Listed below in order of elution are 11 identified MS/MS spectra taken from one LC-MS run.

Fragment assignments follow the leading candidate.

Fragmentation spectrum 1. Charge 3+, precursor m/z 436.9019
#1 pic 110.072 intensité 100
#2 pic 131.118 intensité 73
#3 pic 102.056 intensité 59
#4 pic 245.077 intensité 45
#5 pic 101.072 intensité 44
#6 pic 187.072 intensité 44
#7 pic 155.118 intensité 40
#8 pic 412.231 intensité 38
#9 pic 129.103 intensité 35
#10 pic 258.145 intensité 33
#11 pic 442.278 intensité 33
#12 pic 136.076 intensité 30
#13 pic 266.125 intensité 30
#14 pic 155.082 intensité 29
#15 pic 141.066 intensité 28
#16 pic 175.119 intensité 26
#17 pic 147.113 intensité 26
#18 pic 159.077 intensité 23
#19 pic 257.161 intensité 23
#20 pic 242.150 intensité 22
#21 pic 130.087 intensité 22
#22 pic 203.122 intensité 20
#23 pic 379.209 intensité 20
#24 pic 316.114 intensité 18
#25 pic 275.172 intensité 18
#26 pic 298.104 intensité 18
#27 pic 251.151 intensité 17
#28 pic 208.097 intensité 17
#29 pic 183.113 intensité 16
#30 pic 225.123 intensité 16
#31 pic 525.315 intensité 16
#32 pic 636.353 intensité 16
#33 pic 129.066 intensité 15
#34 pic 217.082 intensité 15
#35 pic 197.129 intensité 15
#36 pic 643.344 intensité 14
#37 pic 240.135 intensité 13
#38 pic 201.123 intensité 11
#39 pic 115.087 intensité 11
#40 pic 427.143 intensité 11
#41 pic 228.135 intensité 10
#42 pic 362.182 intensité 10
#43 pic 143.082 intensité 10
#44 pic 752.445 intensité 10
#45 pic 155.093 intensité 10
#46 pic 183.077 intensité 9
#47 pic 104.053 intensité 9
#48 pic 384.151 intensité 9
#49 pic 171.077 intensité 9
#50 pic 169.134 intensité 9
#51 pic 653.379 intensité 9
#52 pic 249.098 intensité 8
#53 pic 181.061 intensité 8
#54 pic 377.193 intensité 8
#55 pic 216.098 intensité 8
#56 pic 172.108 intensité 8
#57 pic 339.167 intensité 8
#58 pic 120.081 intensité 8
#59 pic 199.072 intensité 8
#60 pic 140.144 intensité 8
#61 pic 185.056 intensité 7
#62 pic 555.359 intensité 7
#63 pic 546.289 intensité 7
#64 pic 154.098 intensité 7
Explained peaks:
- 101.072: Imm-Q
- 102.056: Imm-E
- 110.072: Imm-H
- 129.103: y1-H2O+
- 130.087: y1-NH3+
- 147.113: y1+
- 225.123: b2-NH3+
- 242.150: b2+
- 257.161: y2-H2O+
- 258.145: y2-NH3+
- 275.172: y2+
- 298.104: int. ADE-H2O
- 316.114: int. ADE
- 379.209: int. QLH
- 412.231: y3+
- 525.315: y4+
- 636.353: y5-NH3+
- 653.379: y5+
- 752.445: y6+
What it could be:
* LQADEVQLHQK | firm
Modified residues: none
Precursor error: +0.4 ppm
Backbone bonds with an ion: 7 of 10
Residues whose order the peaks leave open: L1-Q2, A3-E5

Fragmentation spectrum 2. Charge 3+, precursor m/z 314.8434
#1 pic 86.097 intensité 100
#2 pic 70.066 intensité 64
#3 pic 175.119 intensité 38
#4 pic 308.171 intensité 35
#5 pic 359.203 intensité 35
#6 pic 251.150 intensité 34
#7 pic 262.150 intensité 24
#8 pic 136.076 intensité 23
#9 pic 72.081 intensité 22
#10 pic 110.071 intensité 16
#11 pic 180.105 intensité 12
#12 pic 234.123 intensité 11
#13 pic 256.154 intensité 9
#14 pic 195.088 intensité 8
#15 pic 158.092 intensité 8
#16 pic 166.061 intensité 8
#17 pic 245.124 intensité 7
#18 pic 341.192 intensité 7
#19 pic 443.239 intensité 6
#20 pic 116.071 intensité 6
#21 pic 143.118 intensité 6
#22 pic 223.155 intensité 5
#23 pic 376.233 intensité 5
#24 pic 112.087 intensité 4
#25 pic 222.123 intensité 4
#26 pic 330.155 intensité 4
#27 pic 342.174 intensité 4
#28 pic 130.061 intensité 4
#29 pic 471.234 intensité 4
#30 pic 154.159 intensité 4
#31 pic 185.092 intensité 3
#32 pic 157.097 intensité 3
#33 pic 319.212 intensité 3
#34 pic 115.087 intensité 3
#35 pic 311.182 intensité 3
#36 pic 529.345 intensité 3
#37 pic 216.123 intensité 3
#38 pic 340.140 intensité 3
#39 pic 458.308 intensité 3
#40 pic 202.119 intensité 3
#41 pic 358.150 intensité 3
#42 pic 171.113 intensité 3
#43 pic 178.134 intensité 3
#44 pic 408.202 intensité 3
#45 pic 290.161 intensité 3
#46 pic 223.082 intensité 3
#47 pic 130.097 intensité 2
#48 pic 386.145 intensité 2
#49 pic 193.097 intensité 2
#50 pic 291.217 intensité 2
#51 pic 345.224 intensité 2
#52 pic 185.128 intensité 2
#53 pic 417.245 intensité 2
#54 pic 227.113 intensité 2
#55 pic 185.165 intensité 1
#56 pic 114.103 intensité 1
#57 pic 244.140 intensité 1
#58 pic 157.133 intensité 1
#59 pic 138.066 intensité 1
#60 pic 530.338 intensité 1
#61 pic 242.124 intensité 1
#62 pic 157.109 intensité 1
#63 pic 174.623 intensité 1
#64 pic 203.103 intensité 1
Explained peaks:
- 70.066: Imm-P
- 86.097: Imm-L/I
- 110.071: Imm-H
- 112.087: Imm-R-NH3
- 136.076: Imm-Y
- 157.097: int. PS-CO
- 157.109: y1-H2O+
- 158.092: y1-NH3+
- 175.119: y1+
- 180.105: y3++
- 185.092: int. PS
- 195.088: int. HG
- 223.155: a2+
- 227.113: b4-H2O++
- 244.140: y2-H2O+
- 245.124: y2-NH3+
- 251.150: b2+
- 262.150: y2+
- 290.161: b3-H2O+
- 308.171: b3+
- 341.192: b6++
- 342.174: y3-NH3+
- 358.150: int. HGY
- 359.203: y3+
- 443.239: a4+
- 471.234: b4+
What it could be:
* LHGYLPSR | firm
Modified residues: none
Precursor error: +0.1 ppm
Backbone bonds with an ion: 6 of 7
Residues whose order the peaks leave open: L1-H2

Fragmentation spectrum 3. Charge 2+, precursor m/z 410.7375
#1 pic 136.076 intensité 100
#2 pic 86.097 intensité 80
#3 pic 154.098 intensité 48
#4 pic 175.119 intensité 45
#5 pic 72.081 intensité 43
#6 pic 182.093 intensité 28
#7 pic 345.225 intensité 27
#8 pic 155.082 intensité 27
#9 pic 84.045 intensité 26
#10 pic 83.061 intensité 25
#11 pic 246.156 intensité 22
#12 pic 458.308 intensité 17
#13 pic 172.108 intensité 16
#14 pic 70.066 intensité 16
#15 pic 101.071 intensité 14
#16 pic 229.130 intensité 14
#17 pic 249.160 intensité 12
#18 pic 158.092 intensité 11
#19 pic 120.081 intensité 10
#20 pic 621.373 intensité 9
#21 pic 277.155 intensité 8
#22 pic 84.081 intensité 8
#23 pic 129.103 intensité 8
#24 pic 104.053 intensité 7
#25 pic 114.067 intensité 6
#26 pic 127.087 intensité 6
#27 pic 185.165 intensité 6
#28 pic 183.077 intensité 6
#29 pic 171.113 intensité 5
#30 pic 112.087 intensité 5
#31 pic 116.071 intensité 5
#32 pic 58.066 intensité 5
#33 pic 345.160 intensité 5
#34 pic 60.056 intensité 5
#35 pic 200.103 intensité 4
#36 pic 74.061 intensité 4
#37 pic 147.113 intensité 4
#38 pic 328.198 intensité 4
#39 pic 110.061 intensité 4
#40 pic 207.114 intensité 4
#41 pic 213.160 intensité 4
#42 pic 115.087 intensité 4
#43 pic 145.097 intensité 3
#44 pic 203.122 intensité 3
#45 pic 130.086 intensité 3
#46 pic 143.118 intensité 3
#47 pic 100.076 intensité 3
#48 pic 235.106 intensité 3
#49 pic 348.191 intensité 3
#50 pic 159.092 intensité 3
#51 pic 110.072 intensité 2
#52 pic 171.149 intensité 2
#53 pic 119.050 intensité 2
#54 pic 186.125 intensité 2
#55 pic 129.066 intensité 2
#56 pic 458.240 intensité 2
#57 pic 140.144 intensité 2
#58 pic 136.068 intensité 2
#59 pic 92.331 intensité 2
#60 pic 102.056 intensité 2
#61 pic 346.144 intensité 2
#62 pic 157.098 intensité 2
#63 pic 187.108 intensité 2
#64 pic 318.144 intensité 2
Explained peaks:
- 72.081: Imm-V
- 84.045: Imm-Q-NH3
- 86.097: Imm-L/I
- 101.071: a1+
- 112.087: Imm-R-NH3
- 136.076: Imm-Y
- 143.118: int. VA-CO
- 158.092: y1-NH3+
- 171.113: int. VA
- 172.108: a2+
- 175.119: y1+
- 182.093: b2-H2O+
- 183.077: b2-NH3+
- 185.165: int. LV-CO
- 200.103: b2+
- 207.114: int. AY-CO
- 213.160: int. LV
- 229.130: y2-NH3+
- 235.106: int. AY
- 246.156: y2+
- 249.160: int. YL-CO
- 277.155: int. YL
- 328.198: y3-NH3+
- 345.160: b3-H2O+
- 345.225: y3+
- 346.144: b3-NH3+
- 348.191: int. AYL
- 458.240: b4-H2O+
- 458.308: y4+
- 621.373: y5+
What it could be:
* QAYLVAR | firm
Modified residues: none
Precursor error: +0.2 ppm
Backbone bonds with an ion: 5 of 6
Residues whose order the peaks leave open: Q1-A2

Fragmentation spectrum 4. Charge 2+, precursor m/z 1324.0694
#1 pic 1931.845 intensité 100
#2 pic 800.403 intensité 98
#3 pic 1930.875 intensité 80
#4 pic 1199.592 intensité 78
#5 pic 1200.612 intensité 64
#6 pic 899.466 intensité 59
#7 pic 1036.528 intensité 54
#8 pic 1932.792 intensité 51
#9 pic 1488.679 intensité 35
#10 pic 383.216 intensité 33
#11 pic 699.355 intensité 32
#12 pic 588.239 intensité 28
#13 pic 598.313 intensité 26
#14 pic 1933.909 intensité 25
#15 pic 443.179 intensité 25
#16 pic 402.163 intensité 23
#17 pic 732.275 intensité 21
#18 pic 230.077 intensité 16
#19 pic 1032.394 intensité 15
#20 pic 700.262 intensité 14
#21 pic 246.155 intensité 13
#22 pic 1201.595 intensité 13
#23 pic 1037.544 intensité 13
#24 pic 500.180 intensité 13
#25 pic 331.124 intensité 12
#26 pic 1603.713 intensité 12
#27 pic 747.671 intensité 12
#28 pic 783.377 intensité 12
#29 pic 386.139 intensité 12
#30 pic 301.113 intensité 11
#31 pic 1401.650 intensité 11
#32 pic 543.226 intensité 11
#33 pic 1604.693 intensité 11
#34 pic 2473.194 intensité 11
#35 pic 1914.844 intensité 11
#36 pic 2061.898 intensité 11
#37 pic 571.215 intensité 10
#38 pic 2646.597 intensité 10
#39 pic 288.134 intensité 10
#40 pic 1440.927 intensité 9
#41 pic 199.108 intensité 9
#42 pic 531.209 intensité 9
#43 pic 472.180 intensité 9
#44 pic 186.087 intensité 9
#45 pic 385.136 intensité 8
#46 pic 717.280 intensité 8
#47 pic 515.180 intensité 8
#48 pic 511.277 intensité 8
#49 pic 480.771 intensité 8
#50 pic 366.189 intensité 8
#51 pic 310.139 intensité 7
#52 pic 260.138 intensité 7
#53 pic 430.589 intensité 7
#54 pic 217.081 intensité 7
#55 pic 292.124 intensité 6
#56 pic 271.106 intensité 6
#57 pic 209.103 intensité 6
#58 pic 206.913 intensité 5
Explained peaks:
- 186.087: int. NA
- 199.108: int. PT
- 209.103: int. HA
- 217.081: int. TD
- 230.077: int. DN
- 246.155: y2+
- 260.138: a2+
- 288.134: b2+
- 301.113: int. DNA
- 331.124: int. TDN
- 366.189: y3-NH3+
- 383.216: y3+
- 402.163: int. TDNA
- 443.179: int. PTED
- 500.180: b4-NH3+
- 511.277: y4+
- 571.215: b5-NH3+
- 588.239: b5+
- 598.313: y5+
- 699.355: y6+
- 700.262: b6-NH3+
- 717.280: b6+
- 783.377: y7-NH3+
- 800.403: y7+
- 899.466: y8+
- 1036.528: y9+
- 1199.592: y10+
- 1401.650: y12+
- 1488.679: y13+
- 1603.713: y14+
- 1930.875: y17+
What it could be:
* WTDNAEPTEDSSDYHVTTSQHAR | firm
Modified residues: none
Precursor error: +0.9 ppm
Backbone bonds with an ion: 15 of 22
Residues whose order the peaks leave open: W1-T2, D3-A5, P7-E9, S12-D13, A22-R23

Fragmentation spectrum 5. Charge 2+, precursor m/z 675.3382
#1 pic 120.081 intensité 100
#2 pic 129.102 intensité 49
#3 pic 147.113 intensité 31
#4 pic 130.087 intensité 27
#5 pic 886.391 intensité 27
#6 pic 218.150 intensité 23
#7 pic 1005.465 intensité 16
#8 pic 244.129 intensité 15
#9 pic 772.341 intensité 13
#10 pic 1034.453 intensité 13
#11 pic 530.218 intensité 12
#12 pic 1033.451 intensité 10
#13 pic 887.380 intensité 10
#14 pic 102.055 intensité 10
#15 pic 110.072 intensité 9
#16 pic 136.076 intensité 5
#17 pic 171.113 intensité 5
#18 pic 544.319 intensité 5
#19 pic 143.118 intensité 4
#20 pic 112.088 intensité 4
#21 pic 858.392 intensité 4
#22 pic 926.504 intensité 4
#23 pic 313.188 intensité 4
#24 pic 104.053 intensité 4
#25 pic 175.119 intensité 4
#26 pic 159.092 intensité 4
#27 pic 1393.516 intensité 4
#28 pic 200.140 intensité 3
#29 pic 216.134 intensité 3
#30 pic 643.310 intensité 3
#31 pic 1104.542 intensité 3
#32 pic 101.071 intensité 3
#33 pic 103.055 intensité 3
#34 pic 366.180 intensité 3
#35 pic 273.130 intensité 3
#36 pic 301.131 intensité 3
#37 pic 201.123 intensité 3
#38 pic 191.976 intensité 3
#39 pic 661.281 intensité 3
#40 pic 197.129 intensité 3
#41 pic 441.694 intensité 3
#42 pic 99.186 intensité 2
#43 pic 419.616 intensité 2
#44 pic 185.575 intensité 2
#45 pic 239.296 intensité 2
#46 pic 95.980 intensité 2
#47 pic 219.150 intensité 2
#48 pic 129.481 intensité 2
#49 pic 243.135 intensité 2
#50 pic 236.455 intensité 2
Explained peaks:
- 102.055: Imm-E
- 112.088: Imm-R-NH3
- 120.081: Imm-F
- 129.102: y1-H2O+
- 130.087: y1-NH3+
- 143.118: int. VA-CO
- 147.113: y1+
- 171.113: int. VA
- 200.140: y2-H2O+
- 201.123: y2-NH3+
- 218.150: y2+
- 243.135: int. EI
- 530.218: b4+
- 643.310: b5+
- 772.341: b6+
- 858.392: a7+
- 886.391: b7+
- 1005.465: a8+
- 1033.451: b8+
- 1034.453: b8+ isotope
What it could be:
* RDEEIENFVAK | firm
Modified residues: none
Precursor error: -0.3 ppm
Backbone bonds with an ion: 7 of 10
Residues whose order the peaks leave open: R1-E4

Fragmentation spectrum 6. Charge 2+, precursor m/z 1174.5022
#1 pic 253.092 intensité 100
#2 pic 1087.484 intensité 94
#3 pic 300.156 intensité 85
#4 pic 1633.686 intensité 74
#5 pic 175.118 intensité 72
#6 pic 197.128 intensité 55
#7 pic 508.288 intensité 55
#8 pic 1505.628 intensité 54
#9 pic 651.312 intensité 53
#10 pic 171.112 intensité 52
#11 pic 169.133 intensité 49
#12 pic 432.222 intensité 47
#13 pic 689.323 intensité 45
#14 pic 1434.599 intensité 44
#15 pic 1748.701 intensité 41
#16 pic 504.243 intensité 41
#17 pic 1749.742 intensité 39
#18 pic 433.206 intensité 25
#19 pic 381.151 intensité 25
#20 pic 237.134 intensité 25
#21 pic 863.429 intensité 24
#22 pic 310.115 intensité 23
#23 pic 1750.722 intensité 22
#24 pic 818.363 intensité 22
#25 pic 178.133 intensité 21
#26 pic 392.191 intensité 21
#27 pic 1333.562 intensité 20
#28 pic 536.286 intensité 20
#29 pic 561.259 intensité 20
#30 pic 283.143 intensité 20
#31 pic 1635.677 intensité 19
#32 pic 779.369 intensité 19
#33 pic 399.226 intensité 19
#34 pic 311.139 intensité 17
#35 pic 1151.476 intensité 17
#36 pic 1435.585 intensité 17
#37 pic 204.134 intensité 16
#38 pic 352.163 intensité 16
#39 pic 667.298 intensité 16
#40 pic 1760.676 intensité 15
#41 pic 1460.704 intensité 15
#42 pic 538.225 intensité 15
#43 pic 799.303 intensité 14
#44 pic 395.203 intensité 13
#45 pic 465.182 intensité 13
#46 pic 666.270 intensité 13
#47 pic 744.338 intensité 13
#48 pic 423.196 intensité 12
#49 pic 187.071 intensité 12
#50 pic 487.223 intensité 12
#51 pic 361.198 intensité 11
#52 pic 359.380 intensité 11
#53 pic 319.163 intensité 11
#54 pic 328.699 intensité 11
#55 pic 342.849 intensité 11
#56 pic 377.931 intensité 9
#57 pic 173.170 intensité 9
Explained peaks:
- 171.112: b2+
- 175.118: y1+
- 300.156: b3+
- 310.115: int. HDG
- 352.163: int. VHD
- 381.151: int. HDGA
- 399.226: b4+
- 423.196: int. GEVH
- 432.222: y3+
- 508.288: a5+
- 536.286: b5+
- 561.259: y4+
- 651.312: b6+
- 689.323: y5+
- 779.369: b8+
- 818.363: y6+
- 1087.484: y8-CH4SO+
- 1151.476: y8+
- 1434.599: y11-CH4SO+
- 1505.628: y12-CH4SO+
- 1633.686: y14-CH4SO+
What it could be:
* IGEVHDGAATMDWM(+15.99)EQEQER | good
* IGEVHDGAATM(+15.99)DWMEQEQER | speculative
Localization is not certain.
Modified residues: oxidation on M14
Precursor error: +2.3 ppm
Backbone bonds with an ion: 12 of 19
Residues whose order the peaks leave open: I1-G2, G7-A8, A9-D12, W13-M14, Q18-E19

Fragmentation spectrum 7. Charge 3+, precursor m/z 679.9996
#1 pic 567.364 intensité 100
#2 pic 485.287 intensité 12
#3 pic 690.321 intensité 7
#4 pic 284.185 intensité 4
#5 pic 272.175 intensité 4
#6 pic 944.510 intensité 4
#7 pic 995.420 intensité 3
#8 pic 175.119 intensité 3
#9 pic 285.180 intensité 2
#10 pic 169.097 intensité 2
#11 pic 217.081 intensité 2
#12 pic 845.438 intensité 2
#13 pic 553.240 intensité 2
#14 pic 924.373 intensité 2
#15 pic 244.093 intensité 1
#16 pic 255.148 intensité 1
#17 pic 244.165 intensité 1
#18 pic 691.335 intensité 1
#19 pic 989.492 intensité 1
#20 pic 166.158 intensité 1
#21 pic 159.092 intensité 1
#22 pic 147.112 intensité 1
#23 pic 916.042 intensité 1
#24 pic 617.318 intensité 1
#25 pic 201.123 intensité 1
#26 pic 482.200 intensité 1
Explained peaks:
- 147.112: y1+
- 217.081: b2+
- 482.200: b4+
- 553.240: b5+
- 617.318: y5+
- 845.438: y7+
- 924.373: b9+
- 944.510: y8+
- 995.420: b10+
What it could be:
* SEQHAQGADAVVDLNNELK | good
Modified residues: none
Precursor error: +0.3 ppm
Backbone bonds with an ion: 9 of 18
Residues whose order the peaks leave open: S1-E2, Q3-H4, Q6-D9, D13-L14, N15-L18

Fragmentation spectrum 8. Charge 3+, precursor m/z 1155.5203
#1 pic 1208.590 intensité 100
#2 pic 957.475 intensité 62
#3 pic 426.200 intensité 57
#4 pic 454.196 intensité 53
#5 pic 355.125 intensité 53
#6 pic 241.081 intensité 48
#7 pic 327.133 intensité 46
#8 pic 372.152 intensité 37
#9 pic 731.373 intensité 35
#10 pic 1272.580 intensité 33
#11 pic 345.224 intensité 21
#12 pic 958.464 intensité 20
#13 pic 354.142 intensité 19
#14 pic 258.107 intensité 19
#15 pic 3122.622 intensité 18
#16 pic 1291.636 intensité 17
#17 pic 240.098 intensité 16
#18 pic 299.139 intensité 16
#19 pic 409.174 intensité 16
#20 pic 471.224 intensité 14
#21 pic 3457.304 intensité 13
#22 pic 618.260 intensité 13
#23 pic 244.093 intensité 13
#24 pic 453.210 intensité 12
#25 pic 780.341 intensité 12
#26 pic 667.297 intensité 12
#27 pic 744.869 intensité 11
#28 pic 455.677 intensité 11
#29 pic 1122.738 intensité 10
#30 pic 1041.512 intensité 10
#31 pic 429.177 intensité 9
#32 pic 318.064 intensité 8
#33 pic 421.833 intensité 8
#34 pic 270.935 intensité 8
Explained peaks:
- 240.098: b2-H2O+
- 241.081: b2-NH3+
- 244.093: int. EN
- 258.107: b2+
- 299.139: int. YY-CO
- 327.133: int. YY
- 345.224: y3+
- 354.142: b3-H2O+
- 355.125: b3-NH3+
- 372.152: b3+
- 426.200: int. VYY
- 453.210: b4-H2O+
- 454.196: b4-NH3+
- 471.224: b4+
- 731.373: y7+
- 957.475: y9+
- 1208.590: y12-CH4SO+
- 1272.580: y12+
What it could be:
* QENVYYYITTLNENYHM(+15.99)PAM(+15.99)PEGAEEGIR | good
Modified residues: oxidation on M17 and oxidation on M20
Precursor error: +1.6 ppm
Backbone bonds with an ion: 7 of 28
Residues whose order the peaks leave open: Q1-E2, Y5-M17, P18-M20, P21-E22, G23-E26, G27-R29

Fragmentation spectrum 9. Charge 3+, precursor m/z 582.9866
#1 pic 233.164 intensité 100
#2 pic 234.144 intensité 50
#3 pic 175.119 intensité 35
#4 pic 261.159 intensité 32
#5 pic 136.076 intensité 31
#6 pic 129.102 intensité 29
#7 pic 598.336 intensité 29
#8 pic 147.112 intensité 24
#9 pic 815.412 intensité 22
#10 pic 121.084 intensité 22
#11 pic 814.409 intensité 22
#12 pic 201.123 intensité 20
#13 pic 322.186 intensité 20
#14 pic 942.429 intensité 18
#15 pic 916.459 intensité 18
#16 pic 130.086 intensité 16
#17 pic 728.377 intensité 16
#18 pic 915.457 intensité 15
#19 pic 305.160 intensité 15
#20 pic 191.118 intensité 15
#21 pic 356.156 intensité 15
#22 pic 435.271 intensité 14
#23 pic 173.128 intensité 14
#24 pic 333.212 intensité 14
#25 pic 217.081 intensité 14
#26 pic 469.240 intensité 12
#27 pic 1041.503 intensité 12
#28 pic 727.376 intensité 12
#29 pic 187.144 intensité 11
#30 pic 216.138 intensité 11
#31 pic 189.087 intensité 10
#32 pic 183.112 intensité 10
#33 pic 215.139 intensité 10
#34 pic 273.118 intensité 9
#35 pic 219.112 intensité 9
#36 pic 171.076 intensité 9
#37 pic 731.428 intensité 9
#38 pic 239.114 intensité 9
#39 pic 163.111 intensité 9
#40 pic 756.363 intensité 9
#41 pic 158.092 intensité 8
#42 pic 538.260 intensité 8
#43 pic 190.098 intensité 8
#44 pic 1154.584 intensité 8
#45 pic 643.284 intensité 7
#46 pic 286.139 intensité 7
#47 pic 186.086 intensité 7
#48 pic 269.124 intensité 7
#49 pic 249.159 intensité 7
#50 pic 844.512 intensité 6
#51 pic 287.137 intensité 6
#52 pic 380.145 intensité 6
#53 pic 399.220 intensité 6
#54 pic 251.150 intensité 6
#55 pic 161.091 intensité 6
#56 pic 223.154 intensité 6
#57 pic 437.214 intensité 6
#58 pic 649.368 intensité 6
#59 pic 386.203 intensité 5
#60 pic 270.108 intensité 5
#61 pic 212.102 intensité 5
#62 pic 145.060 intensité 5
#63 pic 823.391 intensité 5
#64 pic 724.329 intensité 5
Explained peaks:
- 129.102: y1-H2O+
- 130.086: y1-NH3+
- 147.112: y1+
- 215.139: y4-NH3++
- 233.164: a2+
- 234.144: y2+
- 261.159: b2+
- 286.139: int. ADV
- 322.186: y6-NH3++
- 333.212: y3+
- 399.220: int. LADV
- 437.214: int. HLAD
- 731.428: y7+
- 844.512: y8+
What it could be:
* FLAFGETHLADVLVSK | good
Modified residues: none
Precursor error: +1.6 ppm
Backbone bonds with an ion: 6 of 15
Residues whose order the peaks leave open: F1-L2, A3-H8, A10-L13

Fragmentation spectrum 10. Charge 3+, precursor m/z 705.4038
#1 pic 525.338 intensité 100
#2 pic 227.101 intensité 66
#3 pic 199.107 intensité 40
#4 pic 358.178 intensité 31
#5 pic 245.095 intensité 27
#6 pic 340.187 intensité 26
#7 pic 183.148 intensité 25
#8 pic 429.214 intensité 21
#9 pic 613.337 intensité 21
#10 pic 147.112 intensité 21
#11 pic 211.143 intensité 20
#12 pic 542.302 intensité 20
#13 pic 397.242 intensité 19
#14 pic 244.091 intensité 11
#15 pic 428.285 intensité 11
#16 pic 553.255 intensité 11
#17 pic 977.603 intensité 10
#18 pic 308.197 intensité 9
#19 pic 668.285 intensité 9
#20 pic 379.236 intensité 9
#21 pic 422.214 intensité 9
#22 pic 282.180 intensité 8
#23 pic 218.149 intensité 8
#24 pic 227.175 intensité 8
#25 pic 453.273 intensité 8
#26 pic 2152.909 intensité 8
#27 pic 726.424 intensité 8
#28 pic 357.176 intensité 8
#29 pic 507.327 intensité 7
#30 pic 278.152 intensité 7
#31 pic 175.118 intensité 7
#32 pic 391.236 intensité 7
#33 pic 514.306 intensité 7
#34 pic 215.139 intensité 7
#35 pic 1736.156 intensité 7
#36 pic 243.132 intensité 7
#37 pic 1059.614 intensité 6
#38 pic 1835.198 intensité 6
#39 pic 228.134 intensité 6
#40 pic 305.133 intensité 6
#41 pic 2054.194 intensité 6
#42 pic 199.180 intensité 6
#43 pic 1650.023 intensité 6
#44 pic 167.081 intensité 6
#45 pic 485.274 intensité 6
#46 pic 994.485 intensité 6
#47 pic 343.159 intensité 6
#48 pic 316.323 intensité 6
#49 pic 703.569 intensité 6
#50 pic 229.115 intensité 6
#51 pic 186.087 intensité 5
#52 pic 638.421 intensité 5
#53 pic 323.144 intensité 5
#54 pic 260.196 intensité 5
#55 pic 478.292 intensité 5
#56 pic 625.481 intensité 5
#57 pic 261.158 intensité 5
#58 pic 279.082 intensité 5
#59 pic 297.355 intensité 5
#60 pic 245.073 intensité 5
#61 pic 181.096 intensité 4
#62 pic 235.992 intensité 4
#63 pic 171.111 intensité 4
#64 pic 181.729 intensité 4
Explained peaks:
- 147.112: y1+
- 218.149: y2+
- 282.180: int. PLA
- 308.197: int. LPP
- 340.187: int. PEI
- 358.178: int. PM(+15.99)I
- 379.236: int. PPLA
- 428.285: y4+
- 429.214: b4+
- 453.273: int. PEIL
- 514.306: a5+
- 525.338: y5+
- 542.302: b5+
- 613.337: b6+
- 638.421: y6+
- 726.424: b7+
- 977.603: y9+
What it could be:
* APM(+15.99)ILALANPEPEILPPLAK | firm
Modified residues: oxidation on M3
Precursor error: +1.8 ppm
Backbone bonds with an ion: 10 of 19
Residues whose order the peaks leave open: A1-I4, A8-E11, P12-I14, P17-L18

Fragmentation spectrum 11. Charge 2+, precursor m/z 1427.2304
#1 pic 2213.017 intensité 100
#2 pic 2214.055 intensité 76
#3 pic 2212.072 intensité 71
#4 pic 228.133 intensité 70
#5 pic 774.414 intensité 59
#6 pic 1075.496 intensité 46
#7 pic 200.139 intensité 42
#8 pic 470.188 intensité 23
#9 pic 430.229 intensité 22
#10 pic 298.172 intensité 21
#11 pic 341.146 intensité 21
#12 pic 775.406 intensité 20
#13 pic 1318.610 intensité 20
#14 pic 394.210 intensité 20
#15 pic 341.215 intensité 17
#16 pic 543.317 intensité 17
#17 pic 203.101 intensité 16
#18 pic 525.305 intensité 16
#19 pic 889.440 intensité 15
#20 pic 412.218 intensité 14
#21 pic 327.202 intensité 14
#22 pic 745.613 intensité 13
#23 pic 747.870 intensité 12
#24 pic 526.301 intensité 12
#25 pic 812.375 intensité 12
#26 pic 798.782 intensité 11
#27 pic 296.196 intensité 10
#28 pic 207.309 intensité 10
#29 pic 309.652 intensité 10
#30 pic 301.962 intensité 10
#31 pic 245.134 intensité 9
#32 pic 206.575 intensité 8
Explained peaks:
- 203.101: b2+
- 298.172: b3-H2O+
- 327.202: int. NLV
- 341.146: int. PEN
- 412.218: b4-H2O+
- 430.229: b4+
- 470.188: int. PENE
- 525.305: b5-H2O+
- 543.317: b5+
- 774.414: y7+
- 889.440: y8+
- 1075.496: y10+
- 2212.072: y20+
What it could be:
* TTINLVPENEVLNVLEGEDAETNALR | good
Modified residues: none
Precursor error: +2.1 ppm
Backbone bonds with an ion: 7 of 25
Residues whose order the peaks leave open: I3-N4, P7-E16, G17-E18, A20-R26

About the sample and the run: Proteins were cut into peptides with trypsin. The method of fragmentation was HCD.